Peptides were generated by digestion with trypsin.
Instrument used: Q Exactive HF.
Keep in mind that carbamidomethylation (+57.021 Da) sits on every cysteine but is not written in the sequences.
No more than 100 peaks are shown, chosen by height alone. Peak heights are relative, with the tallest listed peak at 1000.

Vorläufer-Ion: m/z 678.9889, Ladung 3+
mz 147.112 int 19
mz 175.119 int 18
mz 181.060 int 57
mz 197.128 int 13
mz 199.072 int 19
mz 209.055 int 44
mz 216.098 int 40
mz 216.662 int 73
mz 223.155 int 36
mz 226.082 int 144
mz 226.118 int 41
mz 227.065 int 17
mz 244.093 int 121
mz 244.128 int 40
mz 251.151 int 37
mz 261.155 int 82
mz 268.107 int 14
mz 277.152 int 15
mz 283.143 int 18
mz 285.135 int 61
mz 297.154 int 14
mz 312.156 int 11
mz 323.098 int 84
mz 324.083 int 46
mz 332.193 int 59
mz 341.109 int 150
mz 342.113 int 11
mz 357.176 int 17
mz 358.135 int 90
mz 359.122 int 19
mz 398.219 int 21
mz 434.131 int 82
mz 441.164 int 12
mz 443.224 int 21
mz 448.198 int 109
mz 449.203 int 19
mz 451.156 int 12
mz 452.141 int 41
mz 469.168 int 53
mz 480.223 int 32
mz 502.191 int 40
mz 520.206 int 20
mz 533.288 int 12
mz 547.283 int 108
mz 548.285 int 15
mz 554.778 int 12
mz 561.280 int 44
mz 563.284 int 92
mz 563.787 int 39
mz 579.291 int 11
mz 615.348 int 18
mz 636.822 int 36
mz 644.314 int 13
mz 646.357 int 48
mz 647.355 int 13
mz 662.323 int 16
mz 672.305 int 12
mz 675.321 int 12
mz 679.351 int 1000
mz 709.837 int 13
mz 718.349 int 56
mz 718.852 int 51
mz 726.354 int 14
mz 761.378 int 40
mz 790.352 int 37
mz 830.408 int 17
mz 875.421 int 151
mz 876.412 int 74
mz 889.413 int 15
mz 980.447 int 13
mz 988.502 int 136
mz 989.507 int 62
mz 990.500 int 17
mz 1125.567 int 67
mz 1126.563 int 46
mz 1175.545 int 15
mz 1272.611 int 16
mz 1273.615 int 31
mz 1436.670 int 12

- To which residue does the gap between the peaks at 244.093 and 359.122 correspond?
  The gap amounts to 115.029; the matching residue is aspartate (D) at residue mass 115.027.

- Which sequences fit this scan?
  ENDQIYFHINDVSQANK (almost certain)

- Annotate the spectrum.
  147.112: y1, 216.098: a2, 223.155: internal HI-CO, 226.082: b2-H2O, 227.065: b2-NH3, 244.093: b2, 244.128: y2-NH3, 251.151: internal HI, 261.155: y2, 277.152: internal IY, 285.135: internal FH, 332.193: y3, 341.109: b3-H2O, 342.113: b3-H2O 13C, 357.176: internal DQI, 358.135: internal NDQ, 359.122: b3, 398.219: internal FHI, 443.224: y4-NH3, 448.198: internal YFH, 449.203: internal YFH 13C, 469.168: b4-H2O, 480.223: internal HIND, 547.283: y5, 548.285: y5 13C, 554.778: y10-NH3^2, 561.280: internal IYFH, 563.284: y10^2, 563.787: y10^2 13C, 636.822: y11^2, 646.357: y6, 647.355: y6 13C, 709.837: y12-NH3^2, 718.349: y12^2, 718.852: y12^2 13C, 761.378: y7, 830.408: y14-NH3^2, 875.421: y8, 988.502: y9, 989.507: y9 13C, 1125.567: y10, 1126.563: y10 13C, 1272.611: y11

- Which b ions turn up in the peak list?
  b2 and b3.

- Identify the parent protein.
  ABC transporter permease (IGS65_003815, A0AAX1K4F8), residues 230 to 246.

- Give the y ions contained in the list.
  y1, y2, y3, y5, y6, y7, y8, y9, y10, y11 and y12.